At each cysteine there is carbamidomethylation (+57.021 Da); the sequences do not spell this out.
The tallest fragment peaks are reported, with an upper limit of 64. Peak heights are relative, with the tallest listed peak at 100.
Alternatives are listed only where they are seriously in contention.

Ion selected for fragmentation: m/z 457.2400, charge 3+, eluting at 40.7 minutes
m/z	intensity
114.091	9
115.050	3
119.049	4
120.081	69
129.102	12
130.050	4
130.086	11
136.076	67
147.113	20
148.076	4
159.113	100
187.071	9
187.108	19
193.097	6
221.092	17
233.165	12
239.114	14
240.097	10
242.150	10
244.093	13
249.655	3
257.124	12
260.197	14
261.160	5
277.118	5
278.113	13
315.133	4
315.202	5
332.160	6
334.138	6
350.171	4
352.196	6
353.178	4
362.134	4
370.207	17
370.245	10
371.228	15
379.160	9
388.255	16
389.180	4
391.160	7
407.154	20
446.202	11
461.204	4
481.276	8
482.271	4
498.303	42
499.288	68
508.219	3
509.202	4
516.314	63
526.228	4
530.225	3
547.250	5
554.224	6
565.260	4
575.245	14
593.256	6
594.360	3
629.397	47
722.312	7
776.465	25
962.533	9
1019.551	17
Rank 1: SVYGGEFIQQLK with an M+1 precursor
P(correct): 0.90
Other candidates: n/a
Share of listed intensity explained: 88%
Bonds covered: 9 of 11
Source protein: Regulation of nuclear pre-mRNA domain-containing protein 1B (RPRD1B, Q9NQG5)
Position in protein: 115-126
Precursor neutral mass: 1368.698 Da (M+1 peak)
Order taken from the database: S1-V2, G5-E6
Peak identities:
ion	m/z
y1+	147.11
y2+	260.20
y3+	388.26
y4+	516.31
y5+	629.40
y5++	315.20
y6+	776.47
y8+	962.53
y9+	1019.55
b2+	187.11
b3+	350.17
b6+	593.26
y1-H2O+	129.10
y1-NH3+	130.09
y3-H2O+	370.25
y3-NH3+	371.23
y4-H2O+	498.30
y4-NH3+	499.29
b3-H2O+	332.16
b4-H2O+	389.18
b5-H2O+	446.20
b6-H2O+	575.25
b7-H2O+	722.31
a2+	159.11
a6+	565.26
GG internal	115.05
GE internal	187.07
YG-CO internal	193.10
YG internal	221.09
FI-CO internal	233.17
IQ internal	242.15
GGE internal	244.09
QQ internal	257.12
FI internal	261.16
EF internal	277.12
YGG internal	278.11
GEF internal	334.14
IQQ internal	370.21
GGEF internal	391.16
YGGE internal	407.15
imm(F)	120.08
imm(Y)	136.08

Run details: Sample from Homo sapiens. Digestion protease: trypsin. The experiment used HCD for fragmentation.